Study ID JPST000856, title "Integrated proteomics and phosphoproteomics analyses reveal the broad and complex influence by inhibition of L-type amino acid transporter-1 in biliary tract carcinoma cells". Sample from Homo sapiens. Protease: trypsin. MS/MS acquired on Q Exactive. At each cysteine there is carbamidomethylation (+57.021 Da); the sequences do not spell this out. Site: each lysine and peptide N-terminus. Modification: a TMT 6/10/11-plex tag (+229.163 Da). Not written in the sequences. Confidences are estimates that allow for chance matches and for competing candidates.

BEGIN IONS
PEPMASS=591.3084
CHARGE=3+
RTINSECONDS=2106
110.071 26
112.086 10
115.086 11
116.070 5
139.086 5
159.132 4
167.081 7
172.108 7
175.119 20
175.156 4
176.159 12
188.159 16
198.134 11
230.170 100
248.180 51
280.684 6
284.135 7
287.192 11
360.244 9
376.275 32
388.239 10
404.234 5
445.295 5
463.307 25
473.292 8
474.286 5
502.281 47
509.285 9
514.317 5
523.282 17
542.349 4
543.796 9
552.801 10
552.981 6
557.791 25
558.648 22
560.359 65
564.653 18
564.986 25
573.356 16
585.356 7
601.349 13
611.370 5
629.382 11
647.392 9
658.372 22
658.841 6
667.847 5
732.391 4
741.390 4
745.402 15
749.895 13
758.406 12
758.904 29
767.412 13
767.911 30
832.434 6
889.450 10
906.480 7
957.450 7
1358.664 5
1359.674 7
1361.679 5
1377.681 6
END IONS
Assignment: GTNVGSSGRS(+79.97)PSK
Certainty: near certain, 99%
Chemical formula: C64[13C]8H125N20[15N]2O27P
Explained intensity: 52%
Protein: Protein transport protein Sec61 subunit beta (SEC61B, P60468)
Position in protein: 8-20
Species: Homo sapiens
Precursor neutral mass: 1770.903 Da
Termini: one end was not made by the enzyme
Order taken from the database: none
Peak annotations: 376.275 y1; 463.307 y2; 560.359 y3; 280.684 y3^2; 287.192 b1; 388.239 b2; 502.281 b3; 601.349 b4; 658.372 b5; 745.402 b6; 832.434 b7; 889.450 b8; 523.282 b9^2; 445.295 y2-H2O; 542.349 y3-H2O; 629.382 y4-H3PO4; 557.791 b10-H3PO4^2; 360.244 a2; 474.286 a3; 573.356 a4; 558.648 prec-H3PO4^3; 112.086 Imm-R-NH3; 230.170 tag ion